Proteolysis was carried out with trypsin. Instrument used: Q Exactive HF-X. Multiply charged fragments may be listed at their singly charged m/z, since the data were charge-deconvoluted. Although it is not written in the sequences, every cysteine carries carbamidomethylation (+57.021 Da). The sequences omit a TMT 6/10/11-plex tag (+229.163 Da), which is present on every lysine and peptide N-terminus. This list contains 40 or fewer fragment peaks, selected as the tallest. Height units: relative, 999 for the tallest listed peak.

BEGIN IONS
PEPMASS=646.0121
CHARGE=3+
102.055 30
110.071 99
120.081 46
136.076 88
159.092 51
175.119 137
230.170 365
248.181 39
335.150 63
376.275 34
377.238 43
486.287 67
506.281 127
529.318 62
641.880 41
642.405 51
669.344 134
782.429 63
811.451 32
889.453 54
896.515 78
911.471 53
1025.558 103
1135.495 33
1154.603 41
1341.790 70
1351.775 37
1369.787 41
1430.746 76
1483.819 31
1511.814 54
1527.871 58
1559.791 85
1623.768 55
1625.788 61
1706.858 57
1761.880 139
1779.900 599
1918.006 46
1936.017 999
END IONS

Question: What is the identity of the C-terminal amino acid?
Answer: R, that is, arginine.

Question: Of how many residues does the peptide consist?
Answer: Residues: 11.

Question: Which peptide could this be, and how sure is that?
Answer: {"FEYIEENKYSR": "99%"}

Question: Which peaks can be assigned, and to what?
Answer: 102.055 imm E, 120.081 imm F, 136.076 imm Y, 175.119 y1, 230.170 whole tag, 377.238 b1, 506.281 b2, 669.344 b3, 782.429 b4, 896.515 y5, 911.471 b5, 1025.558 y6, 1154.603 y7, 1430.746 y9, 1483.819 a8, 1511.814 b8, 1559.791 y10, 1936.017 p

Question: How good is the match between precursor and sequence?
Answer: Expected m/z 646.0121; deviation +0.1 ppm.

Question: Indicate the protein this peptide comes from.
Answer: Heterogeneous nuclear ribonucleoprotein U (HNRNPU, Q00839), residues 258 to 268.